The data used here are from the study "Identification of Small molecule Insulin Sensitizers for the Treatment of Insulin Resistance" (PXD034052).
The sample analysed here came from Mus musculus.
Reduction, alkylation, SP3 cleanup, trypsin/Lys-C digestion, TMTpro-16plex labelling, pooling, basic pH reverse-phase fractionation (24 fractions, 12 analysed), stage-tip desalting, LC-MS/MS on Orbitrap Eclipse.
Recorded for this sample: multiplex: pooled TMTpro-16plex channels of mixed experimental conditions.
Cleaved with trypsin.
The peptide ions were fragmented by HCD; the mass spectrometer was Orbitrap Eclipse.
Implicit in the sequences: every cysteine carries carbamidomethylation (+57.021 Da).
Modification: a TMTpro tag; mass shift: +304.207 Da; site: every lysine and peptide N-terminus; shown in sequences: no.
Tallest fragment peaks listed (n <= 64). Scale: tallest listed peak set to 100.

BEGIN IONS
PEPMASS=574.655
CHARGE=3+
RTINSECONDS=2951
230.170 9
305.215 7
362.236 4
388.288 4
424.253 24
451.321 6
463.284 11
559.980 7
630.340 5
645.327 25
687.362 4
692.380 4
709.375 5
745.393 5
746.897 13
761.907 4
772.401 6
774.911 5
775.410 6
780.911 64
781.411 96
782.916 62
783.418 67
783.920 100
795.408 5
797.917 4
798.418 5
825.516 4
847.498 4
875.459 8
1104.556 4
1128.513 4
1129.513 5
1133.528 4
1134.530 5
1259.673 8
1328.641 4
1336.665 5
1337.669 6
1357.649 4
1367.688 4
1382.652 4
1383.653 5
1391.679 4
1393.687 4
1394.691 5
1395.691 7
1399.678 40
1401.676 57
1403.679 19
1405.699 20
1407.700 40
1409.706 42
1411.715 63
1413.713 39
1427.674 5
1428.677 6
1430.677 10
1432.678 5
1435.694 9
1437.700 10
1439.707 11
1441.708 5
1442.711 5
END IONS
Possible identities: unassigned